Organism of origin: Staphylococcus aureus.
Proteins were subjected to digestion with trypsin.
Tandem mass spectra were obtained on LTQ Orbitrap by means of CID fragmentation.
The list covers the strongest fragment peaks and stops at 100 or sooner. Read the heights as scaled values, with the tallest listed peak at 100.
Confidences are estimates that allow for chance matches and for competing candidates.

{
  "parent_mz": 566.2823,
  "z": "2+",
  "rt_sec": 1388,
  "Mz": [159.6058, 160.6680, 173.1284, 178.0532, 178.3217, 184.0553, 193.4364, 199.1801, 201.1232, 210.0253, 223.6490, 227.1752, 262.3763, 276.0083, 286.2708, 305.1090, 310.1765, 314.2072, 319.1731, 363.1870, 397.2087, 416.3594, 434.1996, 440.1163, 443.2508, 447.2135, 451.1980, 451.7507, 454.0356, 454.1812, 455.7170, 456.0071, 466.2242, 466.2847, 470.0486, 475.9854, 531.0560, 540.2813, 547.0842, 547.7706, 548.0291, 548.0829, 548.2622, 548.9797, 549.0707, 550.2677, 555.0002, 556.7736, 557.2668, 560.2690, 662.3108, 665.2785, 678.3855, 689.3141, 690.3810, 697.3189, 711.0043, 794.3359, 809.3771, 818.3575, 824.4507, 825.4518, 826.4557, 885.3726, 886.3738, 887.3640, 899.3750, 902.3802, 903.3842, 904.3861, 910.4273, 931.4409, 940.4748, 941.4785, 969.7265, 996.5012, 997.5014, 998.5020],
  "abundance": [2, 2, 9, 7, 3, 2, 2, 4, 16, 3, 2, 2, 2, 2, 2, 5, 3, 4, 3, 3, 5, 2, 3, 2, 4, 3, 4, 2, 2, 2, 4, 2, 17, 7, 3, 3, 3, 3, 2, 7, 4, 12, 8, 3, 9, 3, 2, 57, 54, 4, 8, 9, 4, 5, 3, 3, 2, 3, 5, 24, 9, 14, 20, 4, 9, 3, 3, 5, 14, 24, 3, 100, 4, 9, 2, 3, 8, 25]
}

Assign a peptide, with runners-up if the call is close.
TVIEEYSYK
Chance of being right: 99%

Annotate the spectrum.
- y(2), 310.18
- y(3), 397.21
- y(4), 560.27
- y(5), 689.31
- y(6), 818.36
- y(7), 931.44
- y(7)^2+, 466.22
- b(2), 201.12
- b(3), 314.21
- b(4), 443.25
- a(2), 173.13

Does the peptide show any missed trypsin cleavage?
Zero missed sites.